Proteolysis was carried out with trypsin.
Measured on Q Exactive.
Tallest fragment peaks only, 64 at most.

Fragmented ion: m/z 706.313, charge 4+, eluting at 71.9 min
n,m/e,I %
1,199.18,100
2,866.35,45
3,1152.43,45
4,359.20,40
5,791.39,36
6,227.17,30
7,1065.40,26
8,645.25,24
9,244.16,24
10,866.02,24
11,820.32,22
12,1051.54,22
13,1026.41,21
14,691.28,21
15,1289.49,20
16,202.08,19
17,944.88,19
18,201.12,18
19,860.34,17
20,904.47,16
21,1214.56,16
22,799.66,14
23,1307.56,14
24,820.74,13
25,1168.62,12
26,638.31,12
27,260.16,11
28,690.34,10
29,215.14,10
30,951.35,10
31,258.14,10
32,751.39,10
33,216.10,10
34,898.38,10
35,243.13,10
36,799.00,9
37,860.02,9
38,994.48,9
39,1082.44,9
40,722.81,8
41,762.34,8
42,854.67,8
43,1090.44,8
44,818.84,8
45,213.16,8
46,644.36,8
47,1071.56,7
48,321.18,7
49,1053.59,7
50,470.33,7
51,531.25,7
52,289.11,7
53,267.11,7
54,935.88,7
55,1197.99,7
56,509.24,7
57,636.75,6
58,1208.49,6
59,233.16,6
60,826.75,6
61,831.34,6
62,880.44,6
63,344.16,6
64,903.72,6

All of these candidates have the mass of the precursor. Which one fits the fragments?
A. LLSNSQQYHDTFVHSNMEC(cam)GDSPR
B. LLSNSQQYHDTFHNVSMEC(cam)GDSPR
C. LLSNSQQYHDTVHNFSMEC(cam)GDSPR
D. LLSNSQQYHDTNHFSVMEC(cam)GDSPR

Best fit: A
For the b and y ions, the match counts are 18 for A, 14 for B, 14 for C and 14 for D.

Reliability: 99%
Assignments: a2 199.18, y22 3+ isotope 866.35, y10 1152.43, y3 359.20, b2 227.17, y9 1065.40, y11 2+ 645.25, y22 3+ 866.02, y7 820.32, y17 2+ 1026.41, y6 691.28, y11 1289.49, SN internal 202.08, y16 2+ 944.88, LS internal 201.12, y8 951.35, SQ internal 216.10, y20 3+ 799.00, y18 2+ 1090.44, y14 2+ 818.84, y5 531.25, SNS internal 289.11, y16-H2O 2+ 935.88, y20 2+ 1197.99, y23 3+ 903.72